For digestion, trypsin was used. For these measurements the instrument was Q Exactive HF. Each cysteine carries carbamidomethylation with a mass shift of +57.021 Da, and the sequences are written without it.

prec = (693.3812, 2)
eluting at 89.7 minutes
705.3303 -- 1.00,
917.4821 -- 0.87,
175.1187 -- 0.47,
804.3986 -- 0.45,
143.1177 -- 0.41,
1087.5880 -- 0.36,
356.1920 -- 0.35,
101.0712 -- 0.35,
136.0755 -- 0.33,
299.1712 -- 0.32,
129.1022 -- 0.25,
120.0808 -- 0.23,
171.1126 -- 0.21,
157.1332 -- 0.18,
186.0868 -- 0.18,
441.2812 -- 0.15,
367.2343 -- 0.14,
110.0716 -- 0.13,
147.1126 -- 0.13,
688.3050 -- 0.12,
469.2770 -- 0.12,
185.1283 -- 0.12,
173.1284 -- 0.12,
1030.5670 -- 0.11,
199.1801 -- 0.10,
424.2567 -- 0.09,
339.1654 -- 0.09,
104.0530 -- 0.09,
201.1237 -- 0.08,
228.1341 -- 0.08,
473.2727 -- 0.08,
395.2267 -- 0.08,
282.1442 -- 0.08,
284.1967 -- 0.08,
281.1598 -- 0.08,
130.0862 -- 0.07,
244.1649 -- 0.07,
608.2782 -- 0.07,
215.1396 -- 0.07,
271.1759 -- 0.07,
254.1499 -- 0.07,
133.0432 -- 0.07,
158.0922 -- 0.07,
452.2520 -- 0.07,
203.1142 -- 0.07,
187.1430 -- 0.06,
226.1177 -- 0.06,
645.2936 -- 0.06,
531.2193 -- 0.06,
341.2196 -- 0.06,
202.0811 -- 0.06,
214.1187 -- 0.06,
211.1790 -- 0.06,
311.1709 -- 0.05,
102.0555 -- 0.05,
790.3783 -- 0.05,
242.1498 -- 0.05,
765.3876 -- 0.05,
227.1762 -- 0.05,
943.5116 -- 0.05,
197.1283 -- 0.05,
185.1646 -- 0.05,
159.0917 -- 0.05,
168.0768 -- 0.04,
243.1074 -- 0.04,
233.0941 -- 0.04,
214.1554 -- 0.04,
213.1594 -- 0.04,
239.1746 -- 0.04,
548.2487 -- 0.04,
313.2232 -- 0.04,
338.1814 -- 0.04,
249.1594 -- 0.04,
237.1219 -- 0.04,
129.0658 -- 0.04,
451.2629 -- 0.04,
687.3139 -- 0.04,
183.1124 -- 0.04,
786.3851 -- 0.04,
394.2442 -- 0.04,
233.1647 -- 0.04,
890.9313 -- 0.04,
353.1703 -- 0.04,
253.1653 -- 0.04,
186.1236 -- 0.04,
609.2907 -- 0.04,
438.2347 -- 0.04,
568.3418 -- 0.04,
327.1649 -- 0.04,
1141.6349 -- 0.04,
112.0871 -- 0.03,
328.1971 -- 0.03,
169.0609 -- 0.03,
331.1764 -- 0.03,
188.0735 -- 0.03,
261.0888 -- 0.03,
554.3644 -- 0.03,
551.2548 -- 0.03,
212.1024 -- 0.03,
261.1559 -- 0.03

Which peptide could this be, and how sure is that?
#1 GIQGIIVPGGFGDR (confident, 99%)

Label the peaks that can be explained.
mz,ion
705.33,y7
917.48,y9
175.12,y1
804.40,y8
143.12,a2
1087.59,y11
356.19,b4
101.07,imm. Q
299.17,b3
120.08,imm. F
171.11,b2
186.09,int. QG
441.28,a5
367.23,int. IVPG
688.31,y7-NH3
469.28,b5
1030.57,y10
199.18,int. II-CO
339.17,b4-NH3
282.14,b3-NH3
284.20,int. GII
281.16,b3-H2O
608.28,y6
271.18,a3
254.15,int. VPG
158.09,y1-NH3
452.25,b5-NH3
531.22,int. PGGFGD
311.17,int. VPGG
242.15,int. IQ
227.18,int. II
197.13,int. VP
185.16,int. IV-CO
214.16,int. IQ-CO
213.16,int. IV
338.18,b4-H2O
451.26,b5-H2O
687.31,y7-H2O
786.39,y8-H2O
353.17,y7²⁺
112.09,imm. R-NH3
328.20,a4
551.25,y5
212.10,int. PGG

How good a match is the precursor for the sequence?
The error is +1.1 ppm relative to the theoretical m/z of 693.3804.

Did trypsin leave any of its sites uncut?
No missed sites.